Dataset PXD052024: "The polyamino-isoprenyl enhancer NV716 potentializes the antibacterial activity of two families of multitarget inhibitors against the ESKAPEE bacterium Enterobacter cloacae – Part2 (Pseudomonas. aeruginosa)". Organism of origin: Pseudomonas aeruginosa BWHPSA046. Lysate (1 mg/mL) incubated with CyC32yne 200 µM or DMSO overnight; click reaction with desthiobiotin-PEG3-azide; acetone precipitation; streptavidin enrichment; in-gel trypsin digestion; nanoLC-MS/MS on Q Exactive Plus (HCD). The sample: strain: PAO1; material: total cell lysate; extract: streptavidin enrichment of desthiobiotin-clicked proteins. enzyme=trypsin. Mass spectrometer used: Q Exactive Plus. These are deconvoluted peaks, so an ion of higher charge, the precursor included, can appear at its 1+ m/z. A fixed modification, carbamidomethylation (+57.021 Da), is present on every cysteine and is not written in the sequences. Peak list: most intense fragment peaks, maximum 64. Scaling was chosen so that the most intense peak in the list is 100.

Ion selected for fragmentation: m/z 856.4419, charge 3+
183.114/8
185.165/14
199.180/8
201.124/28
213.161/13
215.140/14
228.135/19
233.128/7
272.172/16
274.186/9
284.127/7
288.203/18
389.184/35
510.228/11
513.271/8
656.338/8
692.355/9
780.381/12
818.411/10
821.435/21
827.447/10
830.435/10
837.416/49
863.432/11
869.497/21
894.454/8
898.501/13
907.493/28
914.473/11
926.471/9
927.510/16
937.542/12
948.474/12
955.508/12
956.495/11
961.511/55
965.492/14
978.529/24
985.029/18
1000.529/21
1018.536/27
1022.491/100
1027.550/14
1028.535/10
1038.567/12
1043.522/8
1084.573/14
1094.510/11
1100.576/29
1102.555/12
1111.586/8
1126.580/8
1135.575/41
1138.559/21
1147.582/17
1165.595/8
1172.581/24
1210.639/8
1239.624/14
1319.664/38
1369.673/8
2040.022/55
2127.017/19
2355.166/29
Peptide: RLVSDIGGGSTEFIIGQGFESELR
Confidence: probable
Modified residues: none; Theoretical neutral mass: 2566.3027 Da; Error: +0.4 ppm; Backbone bonds with an ion: 7 of 23; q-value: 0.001; Organism: Pseudomonas aeruginosa; Residues the ladder does not order: R1-E12, G16-Q17, F19-E22, L23-R24
Peak labels:
183.114/8 = unassigned
185.165/14 = unassigned
199.180/8 = unassigned
201.124/28 = unassigned
213.161/13 = unassigned
215.140/14 = unassigned
228.135/19 = int. IGG
233.128/7 = unassigned
272.172/16 = unassigned
274.186/9 = unassigned
284.127/7 = unassigned
288.203/18 = y2
389.184/35 = unassigned
510.228/11 = unassigned
513.271/8 = b11-H2O++
656.338/8 = unassigned
692.355/9 = unassigned
780.381/12 = y6
818.411/10 = unassigned
821.435/21 = unassigned
827.447/10 = unassigned
830.435/10 = unassigned
837.416/49 = y7
863.432/11 = unassigned
869.497/21 = unassigned
894.454/8 = b18++
898.501/13 = unassigned
907.493/28 = unassigned
914.473/11 = unassigned
926.471/9 = unassigned
927.510/16 = unassigned
937.542/12 = unassigned
948.474/12 = unassigned
955.508/12 = unassigned
956.495/11 = unassigned
961.511/55 = unassigned
965.492/14 = unassigned
978.529/24 = unassigned
985.029/18 = unassigned
1000.529/21 = unassigned
1018.536/27 = unassigned
1022.491/100 = y9
1027.550/14 = unassigned
1028.535/10 = unassigned
1038.567/12 = unassigned
1043.522/8 = unassigned
1084.573/14 = unassigned
1094.510/11 = unassigned
1100.576/29 = unassigned
1102.555/12 = unassigned
1111.586/8 = unassigned
1126.580/8 = unassigned
1135.575/41 = y10
1138.559/21 = unassigned
1147.582/17 = unassigned
1165.595/8 = unassigned
1172.581/24 = b12
1210.639/8 = unassigned
1239.624/14 = unassigned
1319.664/38 = b13
1369.673/8 = unassigned
2040.022/55 = unassigned
2127.017/19 = unassigned
2355.166/29 = unassigned